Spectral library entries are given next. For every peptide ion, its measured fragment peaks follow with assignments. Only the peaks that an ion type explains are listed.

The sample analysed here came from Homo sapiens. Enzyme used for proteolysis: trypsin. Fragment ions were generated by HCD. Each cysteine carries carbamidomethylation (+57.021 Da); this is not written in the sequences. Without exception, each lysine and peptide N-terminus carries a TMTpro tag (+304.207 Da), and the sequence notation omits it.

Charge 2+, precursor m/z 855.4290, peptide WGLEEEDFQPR
```text
112.087	6 = imm(R-NH3)
120.081	20 = imm(F)
158.092	8 = y1-NH3+
175.119	29 = y1+
255.145	31 = y2-NH3+
272.172	21 = y2+
305.215	33 = cleaved tag
463.301	16 = a1+
491.294	15 = b1+
547.298	100 = y4+
661.400	11 = b3+
662.324	17 = y5+
790.440	12 = b4+
791.366	14 = y6+
920.399	16 = y7+
1163.550	23 = b7+
1219.556	23 = y10+
```
Conf.: 99%

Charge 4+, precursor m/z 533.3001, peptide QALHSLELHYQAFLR
```text
110.071	100 = imm(H)
120.081	8 = imm(F)
136.075	30 = imm(Y)
175.119	15 = y1+
305.215	8 = cleaved tag
330.166	4 = internal-SLE
377.731	7 = b4++
412.243	6 = b5-H2O++
421.247	12 = b5++
433.274	14 = b1+
467.748	5 = y7++
468.784	5 = b6-H2O++
477.790	3 = b6++
504.311	21 = b2+
506.309	12 = y4+
542.310	18 = b7++
598.852	7 = b8++
617.340	4 = y5-NH3+
617.398	17 = b3+
634.366	15 = y5+
797.434	90 = y6+
934.487	9 = y7+
1047.571	4 = y8+
```
Conf.: 99%